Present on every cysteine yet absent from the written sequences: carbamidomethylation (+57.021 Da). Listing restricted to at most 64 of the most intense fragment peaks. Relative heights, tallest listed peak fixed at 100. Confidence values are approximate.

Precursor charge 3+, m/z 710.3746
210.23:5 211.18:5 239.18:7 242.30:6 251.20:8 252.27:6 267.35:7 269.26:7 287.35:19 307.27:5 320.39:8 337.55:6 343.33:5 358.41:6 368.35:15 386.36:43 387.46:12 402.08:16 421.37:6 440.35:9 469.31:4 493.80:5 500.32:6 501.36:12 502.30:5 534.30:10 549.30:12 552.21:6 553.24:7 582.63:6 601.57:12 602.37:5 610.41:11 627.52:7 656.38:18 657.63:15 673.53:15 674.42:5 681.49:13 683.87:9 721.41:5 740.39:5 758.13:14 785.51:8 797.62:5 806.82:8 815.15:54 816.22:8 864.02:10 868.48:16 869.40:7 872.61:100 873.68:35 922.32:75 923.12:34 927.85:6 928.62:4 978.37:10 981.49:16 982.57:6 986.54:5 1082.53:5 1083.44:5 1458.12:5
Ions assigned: 673.53 is y5 | 337.55 is y5++ | 493.80 is y8++ | 758.13 is y13++ | 815.15 is y14++ | 872.61 is y15++ | 922.32 is y16++ | 287.35 is b3 | 386.36 is b4 | 501.36 is b5 | 251.20 is b5++ | 978.37 is b18++ | 785.51 is y6-NH3 | 269.26 is b3-H2O | 368.35 is b4-H2O | 358.41 is a4 | 806.82 is b16++ or y14-NH3++ | 387.46 is b4 13C | 502.30 is b5 13C | 674.42 is y5 13C
Candidates: {"TGKVDNIQASELAEGVWRR": "99%"}
Modifications: none
Molecular formula: C91H149N29O30
Calculated monoisotopic mass: 2128.1025 Da
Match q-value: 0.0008
Protein: FACT complex subunit SSRP1 (SSRP1, Q04678)
Residues: 37-55
Organism: Gallus gallus
Stretches of unproven order: T1-K3, I7-E11, L12-E14, G15-R18

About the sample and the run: Source organism: Gallus gallus. Protease used: trypsin. Instrument used: LTQ Orbitrap Velos. Fragment tolerance: 0.5 m/z.